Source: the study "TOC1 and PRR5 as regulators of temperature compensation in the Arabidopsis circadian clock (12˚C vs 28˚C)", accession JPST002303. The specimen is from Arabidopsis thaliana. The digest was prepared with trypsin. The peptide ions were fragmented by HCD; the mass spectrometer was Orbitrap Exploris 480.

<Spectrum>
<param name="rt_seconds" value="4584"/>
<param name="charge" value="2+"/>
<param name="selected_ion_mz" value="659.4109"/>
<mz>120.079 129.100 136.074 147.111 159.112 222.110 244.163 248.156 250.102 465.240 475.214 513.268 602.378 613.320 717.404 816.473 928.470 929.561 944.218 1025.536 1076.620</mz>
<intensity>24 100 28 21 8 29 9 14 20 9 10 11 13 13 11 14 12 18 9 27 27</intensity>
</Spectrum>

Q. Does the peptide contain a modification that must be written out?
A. None to report.

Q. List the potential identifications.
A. {"KLFLVDLGLATK": "firm"}

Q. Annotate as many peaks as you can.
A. 147.111 is y1+; 248.156 is y2+; 602.378 is y6+; 717.404 is y7+; 816.473 is y8+; 929.561 is y9+; 1076.620 is y10+; 129.100 is y1-H2O+; 120.079 is imm(F)

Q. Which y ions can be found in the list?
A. y1, y2, y6, y7, y8, y9 and y10.

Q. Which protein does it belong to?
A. non-specific serine/threonine protein kinase (AT9943_LOCUS10940, A0A7G2EPX0), residues 457 to 468 (other genes whose proteins hold it: 1).